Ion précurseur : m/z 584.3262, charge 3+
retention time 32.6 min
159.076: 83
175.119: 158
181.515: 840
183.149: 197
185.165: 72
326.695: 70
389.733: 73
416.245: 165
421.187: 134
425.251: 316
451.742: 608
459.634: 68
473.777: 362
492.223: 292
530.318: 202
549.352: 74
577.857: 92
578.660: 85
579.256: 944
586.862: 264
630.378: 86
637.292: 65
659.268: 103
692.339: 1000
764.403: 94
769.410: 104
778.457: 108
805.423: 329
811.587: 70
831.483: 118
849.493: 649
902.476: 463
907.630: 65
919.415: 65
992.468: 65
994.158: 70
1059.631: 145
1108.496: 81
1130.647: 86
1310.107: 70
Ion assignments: {"175.119": "y(1) +R", "421.187": "y(3) +MD", "492.223": "y(4) +A", "579.256": "y(5) +S", "692.339": "y(6) +L", "805.423": "y(7) +L", "902.476": "y(8) +P", "451.742": "y(8)^2+", "549.352": "b(5)", "778.457": "b(8) +AAS", "389.733": "b(8)^2+", "849.493": "b(9) +A", "425.251": "b(9)^2+", "473.777": "b(10)^2+ +P", "1059.631": "b(11) +L", "530.318": "b(11)^2+", "586.862": "b(12)^2+ +L", "630.378": "b(13)^2+ +S", "831.483": "b(9)-H2O", "416.245": "b(9)-H2O^2+", "577.857": "b(12)-H2O^2+", "159.076": "internal AS"}
Proposed sequence: LKAHVAASAPLLSAMDR (0.99)
Modifications: none
Chemical formula: C76H131N23O22S
Precursor mass error: +0.5 ppm
Bond coverage: 9 of 16
Source protein: Uncharacterized protein (CHLRE_06g275950v5, A0A2K3DNN1)
Protein positions: 1725-1741
Residues whose order the peaks leave open: L1-V5, A6-S8, M15-D16

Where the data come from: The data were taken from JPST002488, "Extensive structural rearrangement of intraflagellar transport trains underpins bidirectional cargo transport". The sample was taken from Chlamydomonas reinhardtii. Recorded for this sample: strain: CC-4422 (dhc1b-3, mt+); genotype: dhc1b-3 temperature-sensitive dynein-2 heavy chain mutant; material: cilia; treatment: 34 °C for 10 hours, in situ DSSO cross-linking; medium: Tris-acetate-phosphate (TAP); extract: DSSO cross-linked peptides, size exclusion chromatography fraction; fraction: SEC C4. enzyme=trypsin. Instrument for these spectra: Orbitrap Eclipse.